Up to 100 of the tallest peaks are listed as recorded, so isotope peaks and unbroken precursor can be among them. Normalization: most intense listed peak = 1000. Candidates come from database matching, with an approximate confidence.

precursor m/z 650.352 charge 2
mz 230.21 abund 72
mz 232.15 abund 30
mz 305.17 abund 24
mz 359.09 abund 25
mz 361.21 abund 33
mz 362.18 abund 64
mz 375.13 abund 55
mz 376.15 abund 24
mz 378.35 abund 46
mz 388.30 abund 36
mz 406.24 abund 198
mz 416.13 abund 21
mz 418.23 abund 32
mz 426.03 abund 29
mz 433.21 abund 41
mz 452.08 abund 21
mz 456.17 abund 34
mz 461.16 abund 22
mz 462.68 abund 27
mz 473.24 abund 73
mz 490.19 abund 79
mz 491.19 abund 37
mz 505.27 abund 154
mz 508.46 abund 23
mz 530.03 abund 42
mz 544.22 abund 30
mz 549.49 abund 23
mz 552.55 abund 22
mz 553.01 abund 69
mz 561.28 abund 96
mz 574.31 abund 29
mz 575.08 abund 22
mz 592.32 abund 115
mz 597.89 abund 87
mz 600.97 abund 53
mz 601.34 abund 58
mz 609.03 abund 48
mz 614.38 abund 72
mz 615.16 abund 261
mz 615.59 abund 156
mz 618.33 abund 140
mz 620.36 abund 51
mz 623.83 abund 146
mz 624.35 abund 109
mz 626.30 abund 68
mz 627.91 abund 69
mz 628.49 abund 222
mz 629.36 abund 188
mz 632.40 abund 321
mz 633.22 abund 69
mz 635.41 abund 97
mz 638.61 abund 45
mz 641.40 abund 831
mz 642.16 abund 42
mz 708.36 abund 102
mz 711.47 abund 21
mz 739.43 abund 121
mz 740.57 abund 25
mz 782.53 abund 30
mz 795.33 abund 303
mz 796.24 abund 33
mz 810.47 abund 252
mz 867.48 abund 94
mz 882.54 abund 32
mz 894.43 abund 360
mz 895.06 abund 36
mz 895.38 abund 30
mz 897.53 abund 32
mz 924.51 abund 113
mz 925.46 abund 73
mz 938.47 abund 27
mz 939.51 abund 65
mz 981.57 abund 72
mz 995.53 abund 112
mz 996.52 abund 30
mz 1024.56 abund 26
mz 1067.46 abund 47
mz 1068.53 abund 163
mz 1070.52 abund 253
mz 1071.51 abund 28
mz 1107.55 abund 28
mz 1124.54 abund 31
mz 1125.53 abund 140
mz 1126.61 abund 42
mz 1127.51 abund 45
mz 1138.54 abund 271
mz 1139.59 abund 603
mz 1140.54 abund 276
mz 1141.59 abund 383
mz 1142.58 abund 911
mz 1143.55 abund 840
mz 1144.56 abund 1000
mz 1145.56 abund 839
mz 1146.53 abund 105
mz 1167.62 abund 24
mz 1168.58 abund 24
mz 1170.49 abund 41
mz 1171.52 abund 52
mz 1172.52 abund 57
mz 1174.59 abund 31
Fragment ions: 232.15 [y2], 376.15 [y4], 433.21 [y5], 490.19 [y6], 561.28 [y7], 708.36 [y8], 795.33 [y9], 894.43 [y10], 406.24 [b1], 505.27 [b2], 592.32 [b3], 739.43 [b4], 810.47 [b5], 867.48 [b6], 924.51 [b7], 981.57 [b8], 1068.53 [b9], 1125.53 [b10], 416.13 [y5-17], 473.24 [y6-17], 544.22 [y7-17], 574.31 [b3-18], 1107.55 [b10-18], 711.47 [a4], 641.40 [parent-18^2], 740.57 [b4 M+1], 796.24 [y9 M+1], 925.46 [b7 M+1], 1126.61 [b10 M+1]
Likeliest peptide: (tmtpro)-TVSFAGGGSGR
How sure: 99%
Modifications: a TMTpro tag on the N-terminus; Chemical formula: C49[13C]7H91N15[15N]2O18; Explained intensity: 28%; Protein's organism: Streptomyces formicae

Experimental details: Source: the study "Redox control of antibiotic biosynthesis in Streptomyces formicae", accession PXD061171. Source species: Streptomyces formicae. Protease for the digest: trypsin. The instrument was Orbitrap Eclipse, and the fragmentation method was CID. The fragment scans are low resolution (about ±0.5 m/z).